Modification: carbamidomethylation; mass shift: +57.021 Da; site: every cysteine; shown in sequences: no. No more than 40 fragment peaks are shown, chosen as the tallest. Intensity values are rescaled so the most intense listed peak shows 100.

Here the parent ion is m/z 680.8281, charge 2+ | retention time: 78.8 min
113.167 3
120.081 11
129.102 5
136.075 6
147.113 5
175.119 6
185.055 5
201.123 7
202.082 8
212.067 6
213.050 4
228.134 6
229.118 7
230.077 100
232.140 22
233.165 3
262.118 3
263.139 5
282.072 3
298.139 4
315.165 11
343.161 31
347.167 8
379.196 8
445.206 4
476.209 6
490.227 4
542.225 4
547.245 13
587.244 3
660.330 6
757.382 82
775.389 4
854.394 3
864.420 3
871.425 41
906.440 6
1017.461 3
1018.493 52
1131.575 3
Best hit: DNIFNPLAEDGR - high, 99%
Elemental formula: C58H89N17O21 | Calculated mass: 1359.6419 Da | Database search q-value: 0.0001 | Neutral mass: 1359.642 Da
What each peak is: [(120.081, "imm F"), (175.119, "y(1)"), (202.082, "a(2)"), (212.067, "b(2)-H2O"), (213.050, "b(2)-NH3"), (228.134, "internal NI"), (230.077, "b(2)"), (232.140, "y(2)"), (262.118, "internal FN"), (315.165, "a(3)"), (343.161, "b(3)"), (347.167, "y(3)"), (379.196, "y(7)++"), (476.209, "y(4)"), (490.227, "b(4)"), (547.245, "y(5)"), (587.244, "b(5)-NH3"), (660.330, "y(6)"), (757.382, "y(7)"), (854.394, "y(8)-NH3"), (871.425, "y(8)"), (1018.493, "y(9)"), (1131.575, "y(10)")]

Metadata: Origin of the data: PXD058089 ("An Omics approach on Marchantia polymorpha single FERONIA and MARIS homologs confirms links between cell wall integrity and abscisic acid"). The material is from Marchantia polymorpha. Recorded for this sample: run type: fraction series; material: thallus with rhizoids; pooled conditions: Tak-1, Tak-2, Mpfer-1, Mpmri-1; extract: strong cation exchange fractionation; fraction: SCX fraction 5. Peptides were produced with trypsin as the protease. MS instrument: Q Exactive Plus | fragmentation: HCD.